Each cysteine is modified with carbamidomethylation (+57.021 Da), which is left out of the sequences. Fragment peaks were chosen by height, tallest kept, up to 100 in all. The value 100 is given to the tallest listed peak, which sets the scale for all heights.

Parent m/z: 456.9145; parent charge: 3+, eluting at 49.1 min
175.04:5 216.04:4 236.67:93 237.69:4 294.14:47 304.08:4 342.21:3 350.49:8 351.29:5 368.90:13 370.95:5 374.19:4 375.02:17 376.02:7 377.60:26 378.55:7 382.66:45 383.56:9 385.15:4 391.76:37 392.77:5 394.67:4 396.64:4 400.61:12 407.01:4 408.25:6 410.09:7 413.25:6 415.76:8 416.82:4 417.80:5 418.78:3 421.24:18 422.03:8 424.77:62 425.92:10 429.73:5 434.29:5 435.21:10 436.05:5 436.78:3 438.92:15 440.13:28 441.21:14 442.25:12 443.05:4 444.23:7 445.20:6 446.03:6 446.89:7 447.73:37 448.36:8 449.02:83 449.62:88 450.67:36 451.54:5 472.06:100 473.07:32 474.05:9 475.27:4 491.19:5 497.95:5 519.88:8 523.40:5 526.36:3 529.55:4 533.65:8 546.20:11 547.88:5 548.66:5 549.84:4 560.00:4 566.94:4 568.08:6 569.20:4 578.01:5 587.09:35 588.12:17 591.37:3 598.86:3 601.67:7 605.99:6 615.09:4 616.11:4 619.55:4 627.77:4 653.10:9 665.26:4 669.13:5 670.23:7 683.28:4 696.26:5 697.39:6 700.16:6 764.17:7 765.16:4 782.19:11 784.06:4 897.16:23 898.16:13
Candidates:
  AVHLFTLDPAER (high, 99%)
PTMs: none; Elemental formula: C62H97N17O18; Calculated monoisotopic mass: 1367.7197 Da; Mass error: +1.4 ppm; Matched intensity: 46%; Bond coverage: 8 of 11; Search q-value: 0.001; Measured neutral mass: 1367.722 Da
Fragment matches: 175.04: y1, 236.67: y4²⁺, 294.14: y5²⁺, 304.08: y2, 350.49: y6²⁺, 375.02: y3, 382.66: b7-H2O²⁺, 391.76: b7²⁺, 421.24: b4, 440.13: b8-H2O²⁺, 449.62: b8²⁺, 472.06: y4, 473.07: y4+i, 533.65: b10²⁺, 568.08: b5, 587.09: y5, 588.12: y5+i, 669.13: b6, 700.16: y6, 782.19: b7

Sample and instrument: Peptides were generated by digestion with trypsin. Which fragmentation method? CID. The fragment scans are low resolution (about ±0.5 m/z).